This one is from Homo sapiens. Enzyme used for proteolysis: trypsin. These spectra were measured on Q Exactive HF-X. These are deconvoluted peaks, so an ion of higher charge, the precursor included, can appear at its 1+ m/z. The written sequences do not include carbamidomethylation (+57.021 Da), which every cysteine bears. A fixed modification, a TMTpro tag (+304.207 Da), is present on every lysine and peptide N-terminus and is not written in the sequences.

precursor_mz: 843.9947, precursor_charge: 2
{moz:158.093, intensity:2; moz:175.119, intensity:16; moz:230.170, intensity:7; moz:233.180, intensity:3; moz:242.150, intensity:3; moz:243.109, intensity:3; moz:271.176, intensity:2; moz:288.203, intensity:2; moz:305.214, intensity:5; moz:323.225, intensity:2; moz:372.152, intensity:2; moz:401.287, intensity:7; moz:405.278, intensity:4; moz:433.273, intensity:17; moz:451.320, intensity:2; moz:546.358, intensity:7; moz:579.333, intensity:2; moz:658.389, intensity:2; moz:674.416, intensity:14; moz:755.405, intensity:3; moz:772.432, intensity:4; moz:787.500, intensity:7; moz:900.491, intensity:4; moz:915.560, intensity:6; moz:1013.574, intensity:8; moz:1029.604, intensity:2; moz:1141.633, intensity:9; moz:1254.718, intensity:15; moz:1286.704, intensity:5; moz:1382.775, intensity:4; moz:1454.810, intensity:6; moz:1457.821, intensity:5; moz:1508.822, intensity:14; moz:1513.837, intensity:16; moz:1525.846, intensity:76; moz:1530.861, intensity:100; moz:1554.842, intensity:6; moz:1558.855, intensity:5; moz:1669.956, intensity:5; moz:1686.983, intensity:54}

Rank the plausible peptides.
QLQLQNQELLR (prob. 99%)

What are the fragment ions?
y1 +R (175.119), y2 +L (288.203), y3 +L (401.287), y5 +QE (658.389), y6 +N (772.432), y7 +Q (900.491), y8 +L (1013.574), y9 +Q (1141.633), y10 +L (1254.718), b1 +Q (433.273), b2 +L (546.358), b3 +Q (674.416), b4 +L (787.500), b5 +Q (915.560), b6 +N (1029.604), b8 +QE (1286.704), y1-17 (158.093), y2-17 (271.176), y6-17 (755.405), a1 (405.278), prec (1686.983), NQE internal (372.152), whole tag (305.214)